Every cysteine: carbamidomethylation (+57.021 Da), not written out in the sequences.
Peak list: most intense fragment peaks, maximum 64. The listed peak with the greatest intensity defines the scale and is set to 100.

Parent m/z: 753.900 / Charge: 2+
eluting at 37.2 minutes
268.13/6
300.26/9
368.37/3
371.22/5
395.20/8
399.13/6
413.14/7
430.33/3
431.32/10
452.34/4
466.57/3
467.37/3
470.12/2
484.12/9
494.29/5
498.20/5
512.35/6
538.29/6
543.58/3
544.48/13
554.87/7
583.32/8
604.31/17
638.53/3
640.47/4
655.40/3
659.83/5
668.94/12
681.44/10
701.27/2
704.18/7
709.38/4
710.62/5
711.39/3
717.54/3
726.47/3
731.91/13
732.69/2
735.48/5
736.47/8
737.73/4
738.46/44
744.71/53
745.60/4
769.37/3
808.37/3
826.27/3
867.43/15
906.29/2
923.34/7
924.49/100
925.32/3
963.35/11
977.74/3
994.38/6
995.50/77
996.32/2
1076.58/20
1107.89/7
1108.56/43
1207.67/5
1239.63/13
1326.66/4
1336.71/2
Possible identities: {"VAEVLAGEGHLYSR[Label:13C(6)]": "99%"}
Formula: C60[13C]6H105N19O21; Intensity explained: 77%; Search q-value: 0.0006; Taxon: Mus musculus; Precursor neutral mass: 1505.785 Da; Order taken from the database: V1-A2
Assignments: {"268.13": "y2", "300.26": "b3", "371.22": "a4", "399.13": "b4", "413.14": "y3-H2O", "431.32": "y3", "494.29": "b5-H2O", "512.35": "b5", "544.48": "y4", "554.87": "y10++", "583.32": "b6", "604.31": "y11++", "640.47": "b7", "668.94": "y12++", "681.44": "y5", "738.46": "y6", "744.71": "p-H2O++", "769.37": "b8", "808.37": "b9-H2O", "867.43": "y7", "924.49": "y8", "925.32": "y8 M+1", "963.35": "b10", "995.50": "y9", "996.32": "y9 M+1", "1076.58": "b11", "1108.56": "y10", "1207.67": "y11", "1239.63": "b12", "1326.66": "b13", "1336.71": "y12"}

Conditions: The sample was sourced from Mus musculus. Digestion: trypsin. Mass spectrometer: LTQ Orbitrap. Fragment masses are of low resolution, good to about 0.5 m/z.